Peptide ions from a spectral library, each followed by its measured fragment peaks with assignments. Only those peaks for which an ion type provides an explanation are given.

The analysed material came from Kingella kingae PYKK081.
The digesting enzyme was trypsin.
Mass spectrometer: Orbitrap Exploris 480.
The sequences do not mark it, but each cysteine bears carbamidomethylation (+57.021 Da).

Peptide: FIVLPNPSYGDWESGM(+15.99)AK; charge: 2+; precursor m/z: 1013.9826
<pre>
120.0809 <7> [Imm-F],
129.1021 <2> [y1-H2O],
130.0868 <2> [y1-NH3],
136.0758 <2> [Imm-Y],
147.1133 <3> [y1],
159.0922 <2> [Imm-W],
184.1084 <4> [internal-PN-CO],
185.1648 <3> [internal-IV-CO],
212.1031 <24> [internal-PN],
213.1605 <4> [internal-IV],
218.1495 <3> [y2],
233.1651 <33> [a2],
261.1600 <100> [b2],
299.1365 <1> [internal-NPS],
325.1893 <3> [internal-LPN],
326.2446 <1> [internal-IVL],
360.2284 <69> [b3],
422.2110 <3> [y4],
445.2440 <3> [y5-CH4SO],
445.3173 <3> [a4],
473.3101 <3> [b4],
509.2394 <5> [y5],
520.2068 <2> [internal-PSYGD],
638.2880 <6> [y6],
729.3108 <1> [y13 2+],
760.3633 <7> [y7-CH4SO],
769.3094 <2> [y14-NH3 2+],
824.3671 <14> [y7],
834.3787 <4> [y15 2+],
875.3857 <2> [y16-NH3 2+],
932.4120 <8> [y9-CH4SO],
939.3851 <2> [y8],
996.4128 <14> [y9],
1095.4811 <4> [y10-CH4SO],
1159.4800 <5> [y10],
1246.5048 <5> [y11],
1279.5576 <29> [y12-CH4SO],
1325.5295 <2> [y12-H2O],
1343.5599 <74> [y12],
1393.6082 <3> [y13-CH4SO],
1457.6023 <3> [y13],
1490.6561 <52> [y14-CH4SO],
1554.6602 <68> [y14],
1667.7200 <4> [y15]
</pre>
Estimated probability: 0.99